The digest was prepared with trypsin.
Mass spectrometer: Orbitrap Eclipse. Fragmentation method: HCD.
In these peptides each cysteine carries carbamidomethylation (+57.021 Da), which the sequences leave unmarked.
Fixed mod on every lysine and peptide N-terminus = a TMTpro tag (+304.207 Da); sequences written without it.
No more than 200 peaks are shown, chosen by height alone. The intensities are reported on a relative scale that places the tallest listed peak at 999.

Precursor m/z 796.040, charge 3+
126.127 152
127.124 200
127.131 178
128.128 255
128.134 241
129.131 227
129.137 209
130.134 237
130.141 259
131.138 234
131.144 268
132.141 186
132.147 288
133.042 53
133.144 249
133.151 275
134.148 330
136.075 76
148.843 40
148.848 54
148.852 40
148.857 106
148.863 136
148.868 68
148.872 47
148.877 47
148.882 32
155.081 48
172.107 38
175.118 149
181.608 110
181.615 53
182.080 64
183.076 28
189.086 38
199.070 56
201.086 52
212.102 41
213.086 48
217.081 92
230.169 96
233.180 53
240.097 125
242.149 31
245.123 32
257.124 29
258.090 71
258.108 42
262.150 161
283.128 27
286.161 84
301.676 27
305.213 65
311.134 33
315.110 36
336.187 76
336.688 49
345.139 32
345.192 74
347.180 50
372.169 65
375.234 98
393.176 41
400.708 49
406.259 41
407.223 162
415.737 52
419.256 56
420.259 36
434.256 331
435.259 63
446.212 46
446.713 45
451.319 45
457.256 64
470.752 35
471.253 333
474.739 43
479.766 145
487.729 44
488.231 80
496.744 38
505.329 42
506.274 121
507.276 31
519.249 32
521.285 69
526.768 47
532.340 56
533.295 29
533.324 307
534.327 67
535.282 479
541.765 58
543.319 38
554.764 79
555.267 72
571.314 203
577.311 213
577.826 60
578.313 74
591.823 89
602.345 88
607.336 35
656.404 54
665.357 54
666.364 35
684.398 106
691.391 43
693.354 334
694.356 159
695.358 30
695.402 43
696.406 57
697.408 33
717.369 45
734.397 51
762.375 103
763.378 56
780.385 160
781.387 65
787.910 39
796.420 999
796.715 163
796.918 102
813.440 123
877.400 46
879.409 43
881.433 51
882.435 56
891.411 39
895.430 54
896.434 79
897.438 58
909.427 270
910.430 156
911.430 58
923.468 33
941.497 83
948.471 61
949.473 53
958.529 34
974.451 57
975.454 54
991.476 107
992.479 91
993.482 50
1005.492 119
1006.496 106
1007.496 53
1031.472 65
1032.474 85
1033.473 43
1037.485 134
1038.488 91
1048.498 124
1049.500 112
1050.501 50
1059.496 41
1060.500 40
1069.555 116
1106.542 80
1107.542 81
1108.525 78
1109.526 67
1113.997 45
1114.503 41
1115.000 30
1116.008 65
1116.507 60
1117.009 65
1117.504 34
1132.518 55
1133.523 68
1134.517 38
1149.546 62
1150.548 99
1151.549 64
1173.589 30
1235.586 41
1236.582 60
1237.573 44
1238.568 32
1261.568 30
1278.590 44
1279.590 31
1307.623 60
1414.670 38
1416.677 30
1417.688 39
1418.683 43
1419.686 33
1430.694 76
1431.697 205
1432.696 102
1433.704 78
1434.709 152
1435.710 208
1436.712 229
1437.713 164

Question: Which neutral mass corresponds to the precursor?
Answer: Take the m/z, subtract 1.00728, multiply what remains by 3, and you get 2385.098 Da.

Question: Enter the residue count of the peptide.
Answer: Residue count: 18.

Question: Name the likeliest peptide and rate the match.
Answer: EVCSEQAETGPCR(+0.98)AMISR - 90%

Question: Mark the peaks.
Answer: 693.35 is b3 | 434.26 is b1 | 134.15 is reporter ion | 533.32 is b2 | 132.15 is reporter ion | 133.15 is reporter ion | 909.43 is b5 | 131.14 is reporter ion | 130.14 is reporter ion | 128.13 is reporter ion | 133.14 is reporter ion | 128.13 is reporter ion | 130.13 is reporter ion | 131.14 is reporter ion | 129.13 is reporter ion | 577.31 is y5 | 129.14 is reporter ion | 127.12 is reporter ion | 132.14 is reporter ion | 127.13 is reporter ion | 262.15 is y2 | 780.39 is b4 | 694.36 is b3 iso1 | 910.43 is b5 iso1 | 126.13 is reporter ion | 175.12 is y1 | 1037.49 is b6 | 1048.50 is y9 | 506.27 is y4 | 1049.50 is y9 iso1 | 991.48 is y8 | 762.38 is b4-H2O | 375.23 is y3 | 992.48 is y8 iso1 | 1038.49 is b6 iso1 | 1108.53 is b7 | 578.31 is y5 iso1 | 1133.52 is y10-NH3 iso1 | 534.33 is b2 iso1 | 1109.53 is b7 iso1 | 305.21 is cleaved tag | 781.39 is b4 iso1 | 1031.47 is y9-NH3 | 435.26 is b1 iso1 | 1149.55 is y10 | 911.43 is b5 iso2 | 974.45 is y8-NH3 | 763.38 is b4-H2O iso1 | 882.44 is a5 iso1 | 1132.52 is y10-NH3 | 975.45 is y8-NH3 iso1 | 665.36 is a3 | 133.04 is immonium C(cam) | 734.40 is y6 | 881.43 is a5 | 993.48 is y8 iso2 | 1050.50 is y9 iso2 | 877.40 is y7-NH3 | 717.37 is y6-NH3 | 1278.59 is y11 | 487.73 is y8-NH3^2 | 505.33 is a2 | 406.26 is a1 | 891.41 is b5-H2O | 1134.52 is y10-NH3 iso2 | 315.11 is int GPC | 666.36 is a3 iso1 | 345.14 is int SEQ | 245.12 is y2-NH3 | 1279.59 is y11 iso1 | 507.28 is y4 iso1 | 1261.57 is y11-NH3 | 695.36 is b3 iso2

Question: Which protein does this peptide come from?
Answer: Amyloid-beta precursor protein (APP, P05067), residues 289 to 306.